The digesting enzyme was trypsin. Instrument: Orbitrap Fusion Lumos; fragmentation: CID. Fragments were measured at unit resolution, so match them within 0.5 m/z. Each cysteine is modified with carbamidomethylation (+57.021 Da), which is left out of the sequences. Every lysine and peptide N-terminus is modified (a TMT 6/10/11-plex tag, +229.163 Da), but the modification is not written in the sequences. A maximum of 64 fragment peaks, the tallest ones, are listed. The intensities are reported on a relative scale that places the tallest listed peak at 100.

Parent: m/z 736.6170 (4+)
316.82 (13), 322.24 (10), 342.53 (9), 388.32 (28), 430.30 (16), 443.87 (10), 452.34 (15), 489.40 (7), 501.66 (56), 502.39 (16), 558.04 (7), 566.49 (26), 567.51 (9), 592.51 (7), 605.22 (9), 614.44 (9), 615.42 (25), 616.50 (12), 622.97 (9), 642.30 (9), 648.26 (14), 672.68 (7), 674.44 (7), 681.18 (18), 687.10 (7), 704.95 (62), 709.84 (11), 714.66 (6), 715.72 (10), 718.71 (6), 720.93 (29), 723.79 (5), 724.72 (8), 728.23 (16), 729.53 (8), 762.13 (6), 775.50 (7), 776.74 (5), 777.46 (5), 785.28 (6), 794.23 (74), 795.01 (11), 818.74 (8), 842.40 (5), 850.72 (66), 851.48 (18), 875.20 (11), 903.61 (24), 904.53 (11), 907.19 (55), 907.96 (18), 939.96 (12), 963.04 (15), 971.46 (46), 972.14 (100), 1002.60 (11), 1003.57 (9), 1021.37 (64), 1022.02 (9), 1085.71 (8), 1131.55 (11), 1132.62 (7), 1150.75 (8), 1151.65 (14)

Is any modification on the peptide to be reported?
Yes; oxidation on M19.

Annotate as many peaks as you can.
592.51 is y10++; 672.68 is y11++; 729.53 is y12++; 794.23 is y13++; 850.72 is y14++; 907.19 is y15++; 605.22 is y15+++; 971.46 is y16++; 648.26 is y16+++; 681.18 is y17+++; 723.79 is y18+++; 430.30 is b2; 615.42 is b4; 775.50 is b5; 903.61 is b6; 1002.60 is b7; 1131.55 is b8; 501.66 is b3 or b7++; 1021.37 is y17++ or b16++; 616.50 is b4 13C; 904.53 is b6 13C; 1132.62 is b8 13C

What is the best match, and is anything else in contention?
SIANCQVELLENCGHSVVM[Oxidation]ERPR - 0.99

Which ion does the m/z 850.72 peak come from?
You are looking at y14++ at m/z 850.72, which corresponds to the last 14 residues (LENCGHSVVMERPR), charge 2+.